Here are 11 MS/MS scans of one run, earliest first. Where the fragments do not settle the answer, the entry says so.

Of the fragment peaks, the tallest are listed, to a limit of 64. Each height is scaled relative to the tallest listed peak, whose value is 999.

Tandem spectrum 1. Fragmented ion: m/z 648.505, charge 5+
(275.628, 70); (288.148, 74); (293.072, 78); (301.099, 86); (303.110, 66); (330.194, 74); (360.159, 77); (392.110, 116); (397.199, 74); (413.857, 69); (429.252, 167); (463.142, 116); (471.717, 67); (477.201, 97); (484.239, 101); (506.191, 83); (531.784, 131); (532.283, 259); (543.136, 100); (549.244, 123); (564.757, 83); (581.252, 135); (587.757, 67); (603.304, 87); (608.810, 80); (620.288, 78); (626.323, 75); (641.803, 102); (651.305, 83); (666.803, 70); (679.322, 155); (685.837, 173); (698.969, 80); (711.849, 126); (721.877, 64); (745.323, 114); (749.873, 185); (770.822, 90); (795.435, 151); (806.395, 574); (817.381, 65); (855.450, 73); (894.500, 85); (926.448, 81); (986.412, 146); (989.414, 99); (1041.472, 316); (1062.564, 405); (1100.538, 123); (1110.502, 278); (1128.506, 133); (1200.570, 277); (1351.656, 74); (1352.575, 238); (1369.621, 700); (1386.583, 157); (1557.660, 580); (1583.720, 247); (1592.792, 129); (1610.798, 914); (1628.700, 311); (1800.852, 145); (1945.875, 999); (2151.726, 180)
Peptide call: DGSP(ox)GGKGDRGENGSP(ox)GAP(ox)GAP(ox)GHP(ox)GPP(ox)GPVGPAGK
How sure: 25%
Identified fragments:
429.252	y5
795.435	y9
1062.564	y12
531.784	y12^2
1610.798	y18
926.448	y21^2
1557.660	b17
1628.700	b18
581.252	b19^3
770.822	b17-NH3^2
549.244	int(P(ox)GAP(ox)GH)

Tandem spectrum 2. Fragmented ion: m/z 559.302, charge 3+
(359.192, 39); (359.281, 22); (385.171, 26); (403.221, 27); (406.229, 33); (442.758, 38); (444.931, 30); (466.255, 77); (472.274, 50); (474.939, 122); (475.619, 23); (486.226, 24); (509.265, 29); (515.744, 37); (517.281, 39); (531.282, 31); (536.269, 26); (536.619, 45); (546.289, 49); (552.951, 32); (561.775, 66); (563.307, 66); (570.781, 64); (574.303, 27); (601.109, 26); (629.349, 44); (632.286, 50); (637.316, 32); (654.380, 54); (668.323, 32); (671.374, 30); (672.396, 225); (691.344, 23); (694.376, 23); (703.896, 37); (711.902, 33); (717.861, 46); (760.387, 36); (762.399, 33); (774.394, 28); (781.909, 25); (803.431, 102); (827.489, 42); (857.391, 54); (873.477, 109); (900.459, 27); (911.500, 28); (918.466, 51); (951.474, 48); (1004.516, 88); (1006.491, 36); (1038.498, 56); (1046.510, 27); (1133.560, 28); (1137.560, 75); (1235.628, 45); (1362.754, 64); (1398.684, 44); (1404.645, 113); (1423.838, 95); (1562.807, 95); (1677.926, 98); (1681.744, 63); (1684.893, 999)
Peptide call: unidentified

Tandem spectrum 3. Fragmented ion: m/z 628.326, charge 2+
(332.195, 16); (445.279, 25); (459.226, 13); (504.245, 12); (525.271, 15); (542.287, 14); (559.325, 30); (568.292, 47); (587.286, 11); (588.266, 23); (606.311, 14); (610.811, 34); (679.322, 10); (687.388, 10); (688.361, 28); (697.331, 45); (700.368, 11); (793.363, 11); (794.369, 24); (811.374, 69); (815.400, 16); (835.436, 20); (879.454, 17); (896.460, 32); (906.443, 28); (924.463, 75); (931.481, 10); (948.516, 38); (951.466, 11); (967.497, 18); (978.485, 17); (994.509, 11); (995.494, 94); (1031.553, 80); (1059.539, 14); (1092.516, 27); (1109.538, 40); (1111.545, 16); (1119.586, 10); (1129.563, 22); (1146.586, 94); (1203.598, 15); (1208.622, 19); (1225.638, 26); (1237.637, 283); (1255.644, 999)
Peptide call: HST(-h2o)IFENLANK
How sure: 85%
Also possible: HS(-h2o)TIFENLANK, 5%
Localization is not certain.
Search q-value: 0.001; From protein: Serotransferrin (TF, P02787); Organism: Homo sapiens
Identified fragments, taking the likeliest candidate:
332.195	y3
445.279	y4
559.325	y5
688.361	y6
835.436	y7
948.516	y8
1031.553	y9
568.292	b5
697.331	b6
811.374	b7
924.463	b8
995.494	b9
1109.538	b10
542.287	y5-NH3
931.481	y8-NH3
679.322	b6-H2O
793.363	b7-H2O
906.443	b8-H2O
978.485	b9-NH3
1092.516	b10-NH3
896.460	a8
967.497	a9
1255.644	precursor
504.245	int(IFEN)

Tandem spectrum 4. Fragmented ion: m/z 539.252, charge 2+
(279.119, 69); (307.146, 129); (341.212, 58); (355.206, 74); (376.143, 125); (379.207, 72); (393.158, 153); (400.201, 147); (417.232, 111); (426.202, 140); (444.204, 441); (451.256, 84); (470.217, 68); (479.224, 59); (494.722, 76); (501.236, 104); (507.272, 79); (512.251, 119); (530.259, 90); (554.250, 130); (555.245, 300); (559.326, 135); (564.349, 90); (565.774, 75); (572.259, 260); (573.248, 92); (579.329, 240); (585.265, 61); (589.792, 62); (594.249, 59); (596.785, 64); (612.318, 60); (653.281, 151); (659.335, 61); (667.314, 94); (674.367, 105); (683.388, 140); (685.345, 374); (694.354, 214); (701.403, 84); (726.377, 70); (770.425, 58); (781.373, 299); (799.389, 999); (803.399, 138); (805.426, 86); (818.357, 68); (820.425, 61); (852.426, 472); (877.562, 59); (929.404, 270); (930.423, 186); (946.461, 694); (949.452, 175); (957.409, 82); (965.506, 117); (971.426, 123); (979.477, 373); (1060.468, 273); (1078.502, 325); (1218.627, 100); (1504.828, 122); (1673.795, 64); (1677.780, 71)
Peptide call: MFNIQHC(cam)K
How sure: 99%
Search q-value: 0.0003; From protein: Alpha-1-antitrypsin (SERPINA1, P01009); Organism: Homo sapiens
Identified fragments:
307.146	y2
444.204	y3
572.259	y4
685.345	y5
799.389	y6
400.201	y6^2
946.461	y7
279.119	b2
393.158	b3
554.250	y4-H2O
555.245	y4-NH3
379.207	int(IQH)

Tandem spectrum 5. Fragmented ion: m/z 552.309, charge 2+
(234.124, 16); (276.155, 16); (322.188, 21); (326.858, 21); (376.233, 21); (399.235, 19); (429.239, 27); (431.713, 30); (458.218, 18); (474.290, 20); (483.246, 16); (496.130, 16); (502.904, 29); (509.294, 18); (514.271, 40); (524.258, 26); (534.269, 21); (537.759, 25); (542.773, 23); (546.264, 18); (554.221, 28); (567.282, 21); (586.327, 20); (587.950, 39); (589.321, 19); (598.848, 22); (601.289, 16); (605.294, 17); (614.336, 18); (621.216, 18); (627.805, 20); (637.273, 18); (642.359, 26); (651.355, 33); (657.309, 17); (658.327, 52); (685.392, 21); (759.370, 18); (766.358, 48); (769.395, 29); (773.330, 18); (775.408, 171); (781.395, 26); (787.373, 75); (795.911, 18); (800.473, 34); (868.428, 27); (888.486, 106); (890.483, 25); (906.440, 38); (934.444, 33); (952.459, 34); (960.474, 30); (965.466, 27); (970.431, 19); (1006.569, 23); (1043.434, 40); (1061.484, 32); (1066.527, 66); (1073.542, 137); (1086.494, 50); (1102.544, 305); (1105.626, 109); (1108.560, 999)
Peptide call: SKIWDVVEK
How sure: 80%
Identified fragments:
276.155	y2
474.290	y4
589.321	y5
775.408	y6
888.486	y7

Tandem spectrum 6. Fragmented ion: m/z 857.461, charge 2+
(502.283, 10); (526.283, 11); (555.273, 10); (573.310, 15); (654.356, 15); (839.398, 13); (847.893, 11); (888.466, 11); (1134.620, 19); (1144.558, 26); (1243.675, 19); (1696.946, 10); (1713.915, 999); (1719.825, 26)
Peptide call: (cam)-LQDRGPDVLTATVSGK
How sure: 25%
Also possible: LQD(cam)RGPDVLTATVSGK, 5%; LQDRGPD(cam)VLTATVSGK, 5%
Localization is not certain.
Identified fragments, taking the likeliest candidate:
839.398	b7
526.283	b9^2
1713.915	precursor

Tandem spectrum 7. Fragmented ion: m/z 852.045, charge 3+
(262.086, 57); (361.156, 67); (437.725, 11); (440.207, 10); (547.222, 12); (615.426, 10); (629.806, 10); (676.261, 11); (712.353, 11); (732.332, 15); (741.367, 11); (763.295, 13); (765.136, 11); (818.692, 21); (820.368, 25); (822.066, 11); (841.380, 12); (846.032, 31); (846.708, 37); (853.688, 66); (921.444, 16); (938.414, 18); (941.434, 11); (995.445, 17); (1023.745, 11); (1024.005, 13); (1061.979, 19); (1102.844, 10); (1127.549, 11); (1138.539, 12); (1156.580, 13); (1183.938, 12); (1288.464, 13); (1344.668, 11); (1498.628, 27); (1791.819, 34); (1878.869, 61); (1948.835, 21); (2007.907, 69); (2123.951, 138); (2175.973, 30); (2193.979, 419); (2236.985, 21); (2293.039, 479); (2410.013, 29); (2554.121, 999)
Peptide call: TC(cam)VADESAENC(cam)DKSLH(cam)TLFGDK
How sure: 25%
Also possible: TC(cam)VADESAENC(cam)DKSLHTLFGD(cam)K, 10%
Localization is not certain.
Identified fragments, taking the likeliest candidate:
437.725	y7^2
1791.819	y15
1878.869	y16
2007.907	y17
1061.979	y18^2
2193.979	y19
2293.039	y20
262.086	b2
361.156	b3
547.222	b5
676.261	b6
763.295	b7
995.445	y17-H2O^2
2175.973	y19-H2O
846.032	precursor-H2O^3
2554.121	precursor

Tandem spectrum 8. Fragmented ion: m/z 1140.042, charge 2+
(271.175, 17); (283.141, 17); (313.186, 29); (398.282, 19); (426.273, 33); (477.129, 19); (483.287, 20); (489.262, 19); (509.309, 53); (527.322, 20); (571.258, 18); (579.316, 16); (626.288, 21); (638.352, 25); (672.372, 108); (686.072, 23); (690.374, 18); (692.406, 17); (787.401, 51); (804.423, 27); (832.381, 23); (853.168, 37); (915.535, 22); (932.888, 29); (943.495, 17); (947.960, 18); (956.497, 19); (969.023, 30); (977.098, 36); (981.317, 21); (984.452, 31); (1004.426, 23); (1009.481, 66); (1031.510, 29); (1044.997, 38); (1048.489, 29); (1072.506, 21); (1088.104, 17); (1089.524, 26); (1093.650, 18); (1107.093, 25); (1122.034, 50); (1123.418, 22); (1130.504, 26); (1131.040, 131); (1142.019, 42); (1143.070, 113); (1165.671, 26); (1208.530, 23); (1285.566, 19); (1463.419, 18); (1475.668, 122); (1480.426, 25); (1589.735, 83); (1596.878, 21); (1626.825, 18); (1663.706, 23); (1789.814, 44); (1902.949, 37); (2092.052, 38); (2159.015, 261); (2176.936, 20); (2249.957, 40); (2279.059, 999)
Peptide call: AIQLTYNPDESSKPNMIDAAT
How sure: 99%
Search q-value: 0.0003; From protein: Fibrinogen gamma chain (FGG, P02679); Organism: Homo sapiens
Identified fragments:
832.381	y8
1475.668	y14
1589.735	y15
313.186	b3
426.273	b4
527.322	b5
690.374	b6
804.423	b7
1789.814	b16
1902.949	b17
1009.481	b18^2
1044.997	b19^2
509.309	b5-H2O
672.372	b6-H2O
787.401	b7-NH3
1131.040	precursor-H2O^2
571.258	int(PNMID)

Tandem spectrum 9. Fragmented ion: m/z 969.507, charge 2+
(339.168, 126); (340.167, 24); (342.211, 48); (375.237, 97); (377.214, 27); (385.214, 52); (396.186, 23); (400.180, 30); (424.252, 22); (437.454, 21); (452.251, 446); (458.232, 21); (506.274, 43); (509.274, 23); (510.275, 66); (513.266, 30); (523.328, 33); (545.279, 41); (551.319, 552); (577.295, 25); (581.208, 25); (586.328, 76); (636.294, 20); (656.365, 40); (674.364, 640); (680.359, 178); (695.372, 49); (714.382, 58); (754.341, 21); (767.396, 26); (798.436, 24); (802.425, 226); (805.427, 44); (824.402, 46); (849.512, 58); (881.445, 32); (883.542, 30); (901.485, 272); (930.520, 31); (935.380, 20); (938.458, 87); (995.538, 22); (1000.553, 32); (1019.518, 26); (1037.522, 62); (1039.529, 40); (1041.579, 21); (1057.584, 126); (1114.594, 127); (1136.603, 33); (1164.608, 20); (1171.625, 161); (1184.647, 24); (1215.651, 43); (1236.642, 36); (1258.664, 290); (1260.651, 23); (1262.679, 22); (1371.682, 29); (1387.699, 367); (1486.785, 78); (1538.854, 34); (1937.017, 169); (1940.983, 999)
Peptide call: none found

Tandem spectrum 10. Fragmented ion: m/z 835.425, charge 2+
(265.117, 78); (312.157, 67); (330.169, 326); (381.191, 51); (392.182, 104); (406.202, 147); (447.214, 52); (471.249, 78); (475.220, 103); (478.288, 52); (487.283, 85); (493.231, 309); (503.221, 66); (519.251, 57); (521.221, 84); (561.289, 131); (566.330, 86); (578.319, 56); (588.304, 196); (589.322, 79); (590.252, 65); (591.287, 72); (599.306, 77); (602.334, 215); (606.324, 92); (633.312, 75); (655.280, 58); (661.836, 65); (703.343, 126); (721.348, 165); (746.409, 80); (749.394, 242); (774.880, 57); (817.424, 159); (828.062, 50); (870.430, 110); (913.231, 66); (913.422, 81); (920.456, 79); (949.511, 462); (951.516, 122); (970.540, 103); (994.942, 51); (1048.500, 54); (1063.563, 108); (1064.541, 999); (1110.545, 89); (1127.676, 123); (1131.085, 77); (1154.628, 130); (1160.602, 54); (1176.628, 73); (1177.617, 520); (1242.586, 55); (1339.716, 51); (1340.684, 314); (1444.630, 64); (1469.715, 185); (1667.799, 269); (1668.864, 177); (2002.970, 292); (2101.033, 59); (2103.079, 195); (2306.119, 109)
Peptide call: SLEYLDLSFN(deam)QIAR
How sure: 55%
Also possible: SLEYLDLSFNQ(deam)IAR, 35%
Localization is not certain.
From protein: Lumican (LUM, P51884); Organism: Homo sapiens
Identified fragments, taking the likeliest candidate:
602.334	y5
749.394	y6
949.511	y8
1064.541	y9
1177.617	y10
589.322	y10^2
1340.684	y11
1469.715	y12
330.169	b3
493.231	b4
606.324	b5
721.348	b6
1160.602	y10-NH3
661.836	y11-H2O^2
312.157	b3-H2O
475.220	b4-H2O
588.304	b5-H2O
703.343	b6-H2O
578.319	a5
392.182	int(YLD)
406.202	int(LEY)

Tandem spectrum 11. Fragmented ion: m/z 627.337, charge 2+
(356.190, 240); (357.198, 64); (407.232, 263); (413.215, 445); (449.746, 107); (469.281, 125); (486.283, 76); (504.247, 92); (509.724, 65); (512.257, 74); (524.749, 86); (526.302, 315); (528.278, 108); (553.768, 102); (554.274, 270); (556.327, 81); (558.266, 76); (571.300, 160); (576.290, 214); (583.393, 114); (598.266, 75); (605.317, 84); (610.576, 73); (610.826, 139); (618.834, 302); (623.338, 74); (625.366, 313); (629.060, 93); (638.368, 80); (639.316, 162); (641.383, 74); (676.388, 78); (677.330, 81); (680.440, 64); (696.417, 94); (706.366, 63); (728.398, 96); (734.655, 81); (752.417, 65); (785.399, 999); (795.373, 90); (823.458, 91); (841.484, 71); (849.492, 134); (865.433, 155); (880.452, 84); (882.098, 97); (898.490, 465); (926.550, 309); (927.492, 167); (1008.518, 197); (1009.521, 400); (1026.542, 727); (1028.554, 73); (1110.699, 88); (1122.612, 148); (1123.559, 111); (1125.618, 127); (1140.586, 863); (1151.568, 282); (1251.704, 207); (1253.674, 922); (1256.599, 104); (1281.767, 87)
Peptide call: LNQLC(cam)VLHEK
How sure: 99%
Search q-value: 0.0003; From protein: Albumin (ALB, P02768); Organism: Homo sapiens
Identified fragments:
413.215	y3
526.302	y4
625.366	y5
785.399	y6
898.490	y7
449.746	y7^2
1026.542	y8
1140.586	y9
356.190	b3
469.281	b4
554.274	b9^2
1008.518	y8-H2O
1009.521	y8-NH3
1123.559	y9-NH3
823.458	b7-H2O
618.834	precursor-NH3^2
1253.674	precursor

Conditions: organism=Homo sapiens. Proteins were subjected to digestion with trypsin. The mass spectrometer was maXis.